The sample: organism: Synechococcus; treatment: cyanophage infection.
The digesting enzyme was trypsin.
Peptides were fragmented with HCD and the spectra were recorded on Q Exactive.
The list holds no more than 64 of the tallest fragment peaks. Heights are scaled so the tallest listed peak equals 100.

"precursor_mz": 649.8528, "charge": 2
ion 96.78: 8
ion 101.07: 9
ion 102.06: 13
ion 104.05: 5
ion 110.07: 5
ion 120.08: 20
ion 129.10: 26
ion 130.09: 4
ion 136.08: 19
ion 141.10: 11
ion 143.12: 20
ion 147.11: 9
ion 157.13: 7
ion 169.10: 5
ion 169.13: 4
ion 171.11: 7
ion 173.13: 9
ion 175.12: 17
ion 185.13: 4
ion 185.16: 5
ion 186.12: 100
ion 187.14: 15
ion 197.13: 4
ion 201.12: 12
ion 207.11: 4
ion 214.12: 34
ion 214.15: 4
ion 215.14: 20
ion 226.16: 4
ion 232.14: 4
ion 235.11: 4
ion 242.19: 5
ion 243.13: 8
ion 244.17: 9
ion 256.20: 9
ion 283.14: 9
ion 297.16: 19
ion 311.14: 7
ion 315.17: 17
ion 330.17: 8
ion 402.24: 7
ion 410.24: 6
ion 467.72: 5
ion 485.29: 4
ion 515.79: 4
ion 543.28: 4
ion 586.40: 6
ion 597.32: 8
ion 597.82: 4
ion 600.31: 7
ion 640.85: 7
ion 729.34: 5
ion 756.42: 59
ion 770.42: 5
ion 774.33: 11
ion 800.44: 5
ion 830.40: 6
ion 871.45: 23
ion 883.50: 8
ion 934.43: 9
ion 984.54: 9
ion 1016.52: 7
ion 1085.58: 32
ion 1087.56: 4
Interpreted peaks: 147.11 is y1; 244.17 is y2; 402.24 is y4; 756.42 is y8; 871.45 is y9; 984.54 is y10; 1085.58 is y11; 214.12 is b2; 315.17 is b3; 543.28 is b5; 129.10 is y1-H2O; 130.09 is y1-NH3; 226.16 is y2-H2O; 297.16 is b3-H2O; 410.24 is b4-H2O; 186.12 is a2; 640.85 is parent-H2O++; 141.10 is AP-CO internal; 169.10 is AP internal; 173.13 is VT-CO internal; 187.14 is TI-CO internal; 197.13 is TI-H2O internal; 201.12 is VT internal; 215.14 is TI internal; 330.17 is TID internal
Possible sequences:
1. [+57.0215]-GVTIDPGSLSAPK: medium, 70%